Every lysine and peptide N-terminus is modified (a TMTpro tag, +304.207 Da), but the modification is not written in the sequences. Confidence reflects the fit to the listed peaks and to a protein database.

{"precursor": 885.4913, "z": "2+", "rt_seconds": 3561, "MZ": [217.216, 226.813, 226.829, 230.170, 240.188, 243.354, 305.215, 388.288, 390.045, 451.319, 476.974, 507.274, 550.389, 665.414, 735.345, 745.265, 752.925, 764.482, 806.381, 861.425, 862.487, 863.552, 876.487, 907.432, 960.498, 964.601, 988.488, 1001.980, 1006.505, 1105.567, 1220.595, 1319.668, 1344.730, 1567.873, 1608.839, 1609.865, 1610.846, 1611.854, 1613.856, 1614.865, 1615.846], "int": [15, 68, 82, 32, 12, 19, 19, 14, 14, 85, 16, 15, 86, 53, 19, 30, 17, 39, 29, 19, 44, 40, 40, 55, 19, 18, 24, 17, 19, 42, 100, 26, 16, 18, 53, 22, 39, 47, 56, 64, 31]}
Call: S[+27.9949]DEAATVVDVK (prob. 30%)
Neutral mass: 1768.968 Da
Ions assigned:
| m/z | ion |
|---|---|
| 1220.595 | b9 |
| 550.389 | y2 |
| 451.319 | y1 |
| 907.432 | b6 |
| 665.414 | y3 |
| 1105.567 | b8 |
| 863.552 | y5 |
| 876.487 | precursor-H2O^2 |
| 764.482 | y4 |
| 806.381 | b5 |
| 1319.668 | b10 |
| 988.488 | b7-H2O |
| 1006.505 | b7 |
| 305.215 | intact tag |
| 735.345 | b4 |
| 964.601 | y6 |
| 507.274 | a2 |

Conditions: The proteins had been digested by trypsin. Spectrometer: Orbitrap Fusion Lumos.